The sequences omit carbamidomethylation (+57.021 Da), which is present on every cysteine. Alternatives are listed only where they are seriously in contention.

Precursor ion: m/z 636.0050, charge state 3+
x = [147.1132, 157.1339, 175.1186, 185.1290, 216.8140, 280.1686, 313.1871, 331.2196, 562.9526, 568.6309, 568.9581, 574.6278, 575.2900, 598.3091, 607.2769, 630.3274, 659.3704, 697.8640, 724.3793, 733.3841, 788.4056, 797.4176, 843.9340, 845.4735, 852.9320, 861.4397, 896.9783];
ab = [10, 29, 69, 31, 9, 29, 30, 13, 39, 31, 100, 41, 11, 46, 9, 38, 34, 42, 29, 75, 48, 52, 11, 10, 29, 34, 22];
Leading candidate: LAQQAAADRIHGDVERR 99%
Modified residues: none
Elemental formula: C78H132N30O26
Calculated mass: 1904.9929 Da
Mass error: +0.1 ppm
Cleavages seen: 8 of 16
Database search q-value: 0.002
Species: Frankia alni
Precursor neutral mass: 1904.993 Da
Order not fixed by the main ion series: A6-D13, V14-E15
Peak identities:
a2	157.1339
y1	175.1186
b2	185.1290
y4++	280.1686
b3	313.1871
y2	331.2196
y15+++	574.6278
y16+++	598.3091
p-NH3+++	630.3274
y12++	697.8640
y13-H2O++	724.3793
y13++	733.3841
b15++	788.4056
y14++	797.4176
y15-NH3++	852.9320
y15++	861.4397

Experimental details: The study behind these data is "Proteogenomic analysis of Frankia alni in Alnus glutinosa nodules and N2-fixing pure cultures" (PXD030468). Species sampled: Frankia alni. Sample conditions: strain: ACN14a. The peptides result from digestion with trypsin. The experiment used Q Exactive HF as its mass spectrometer.